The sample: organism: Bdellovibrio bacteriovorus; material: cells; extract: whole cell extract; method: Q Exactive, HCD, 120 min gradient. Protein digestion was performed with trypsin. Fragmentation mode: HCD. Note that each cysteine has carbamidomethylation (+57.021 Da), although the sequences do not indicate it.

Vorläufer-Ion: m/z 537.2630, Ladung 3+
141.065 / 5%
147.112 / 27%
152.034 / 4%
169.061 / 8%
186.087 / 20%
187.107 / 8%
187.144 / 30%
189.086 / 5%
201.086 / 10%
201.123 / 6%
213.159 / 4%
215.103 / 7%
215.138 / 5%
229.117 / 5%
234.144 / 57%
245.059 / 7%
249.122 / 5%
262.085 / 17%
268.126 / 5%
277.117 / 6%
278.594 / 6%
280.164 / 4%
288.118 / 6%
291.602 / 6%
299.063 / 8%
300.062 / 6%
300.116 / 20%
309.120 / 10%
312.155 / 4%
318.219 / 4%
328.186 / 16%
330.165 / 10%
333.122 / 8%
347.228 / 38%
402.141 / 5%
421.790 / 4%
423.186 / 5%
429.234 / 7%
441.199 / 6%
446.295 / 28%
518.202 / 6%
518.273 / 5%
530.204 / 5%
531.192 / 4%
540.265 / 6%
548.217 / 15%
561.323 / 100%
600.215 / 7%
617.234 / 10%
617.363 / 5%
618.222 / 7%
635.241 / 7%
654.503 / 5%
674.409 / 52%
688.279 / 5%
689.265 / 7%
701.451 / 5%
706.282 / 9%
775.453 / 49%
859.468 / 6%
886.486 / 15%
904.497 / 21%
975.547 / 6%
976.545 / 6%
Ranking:
- GQM[Oxidation]NTSAETIDVLSK (0.99)
Modifications: oxidation on M3 | Molecular formula: C65H112N18O27S | Calculated monoisotopic mass: 1608.7665 Da | Mass error: +0.4 ppm | Share of listed intensity explained: 74% | Backbone bonds with an ion: 12 of 14 | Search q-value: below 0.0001 | Residues the ladder does not order: G1-Q2, N4-T5
Fragment assignments: 147.112 [y1+], 169.061 [b2-NH3+], 186.087 [b2+], 187.107 [internal DV-CO], 189.086 [internal TS], 201.086 [internal AE], 201.123 [internal LS], 213.159 [internal VL], 215.103 [internal DV], 215.138 [y4-NH3++], 229.117 [internal ID], 234.144 [y2+], 262.085 [internal M[Oxidation]N], 288.118 [internal SAE], 312.155 [internal TID-H2O], 328.186 [internal IDV], 330.165 [internal TID], 333.122 [b3+], 347.228 [y3+], 429.234 [internal TIDV], 446.295 [y4+], 530.204 [b5-H2O+], 531.192 [b5-NH3+], 548.217 [b5+], 561.323 [y5+], 617.234 [b6-H2O+], 618.222 [b6-NH3+], 635.241 [b6+], 674.409 [y6+], 688.279 [b7-H2O+], 706.282 [b7+], 775.453 [y7+], 886.486 [y8-H2O+], 904.497 [y8+]